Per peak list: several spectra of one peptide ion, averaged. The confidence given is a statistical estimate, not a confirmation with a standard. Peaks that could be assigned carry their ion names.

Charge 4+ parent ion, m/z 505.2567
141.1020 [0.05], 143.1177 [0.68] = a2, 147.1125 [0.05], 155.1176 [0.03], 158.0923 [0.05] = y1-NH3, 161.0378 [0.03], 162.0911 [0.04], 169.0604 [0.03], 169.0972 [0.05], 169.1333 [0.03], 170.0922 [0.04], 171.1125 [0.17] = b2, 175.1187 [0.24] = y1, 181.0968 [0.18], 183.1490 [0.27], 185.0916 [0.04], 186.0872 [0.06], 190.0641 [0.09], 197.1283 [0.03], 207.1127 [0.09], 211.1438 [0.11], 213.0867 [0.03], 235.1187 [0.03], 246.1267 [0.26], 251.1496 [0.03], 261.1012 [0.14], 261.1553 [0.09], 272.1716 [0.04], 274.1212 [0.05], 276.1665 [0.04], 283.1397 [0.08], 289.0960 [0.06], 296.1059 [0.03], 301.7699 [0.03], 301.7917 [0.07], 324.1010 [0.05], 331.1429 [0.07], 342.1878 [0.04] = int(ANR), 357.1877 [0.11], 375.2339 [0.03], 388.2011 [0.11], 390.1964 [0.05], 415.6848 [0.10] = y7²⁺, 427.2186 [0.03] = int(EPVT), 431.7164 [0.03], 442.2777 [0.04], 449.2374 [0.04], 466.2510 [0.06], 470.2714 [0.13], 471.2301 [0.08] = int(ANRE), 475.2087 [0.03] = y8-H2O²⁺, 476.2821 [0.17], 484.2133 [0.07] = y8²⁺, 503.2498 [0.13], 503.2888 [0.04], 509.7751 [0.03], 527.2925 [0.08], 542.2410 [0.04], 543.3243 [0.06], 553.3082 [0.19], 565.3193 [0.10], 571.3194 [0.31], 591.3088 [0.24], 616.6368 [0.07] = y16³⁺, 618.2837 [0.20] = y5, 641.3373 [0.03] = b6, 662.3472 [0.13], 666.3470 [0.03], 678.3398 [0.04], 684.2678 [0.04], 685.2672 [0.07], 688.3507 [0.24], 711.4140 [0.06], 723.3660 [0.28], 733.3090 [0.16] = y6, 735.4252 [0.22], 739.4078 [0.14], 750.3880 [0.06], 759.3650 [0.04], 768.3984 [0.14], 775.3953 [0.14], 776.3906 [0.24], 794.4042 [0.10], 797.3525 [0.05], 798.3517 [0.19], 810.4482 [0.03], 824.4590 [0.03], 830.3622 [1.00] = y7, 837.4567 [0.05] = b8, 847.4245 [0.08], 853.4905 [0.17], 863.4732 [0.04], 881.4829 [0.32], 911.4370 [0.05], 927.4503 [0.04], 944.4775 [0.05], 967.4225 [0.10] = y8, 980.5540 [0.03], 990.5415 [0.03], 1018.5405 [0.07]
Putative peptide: AVANREPVTIHPDDAQER (confidence 99%)
Calculated monoisotopic mass: 2016.9977 Da | Share of listed intensity explained: 29% | Backbone bonds with an ion: 8 of 17 | From protein: Biotin sulfoxide reductase (bisC, P20099) | Position in protein: 661-678

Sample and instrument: Derived from Escherichia coli. Fragmentation was done with HCD.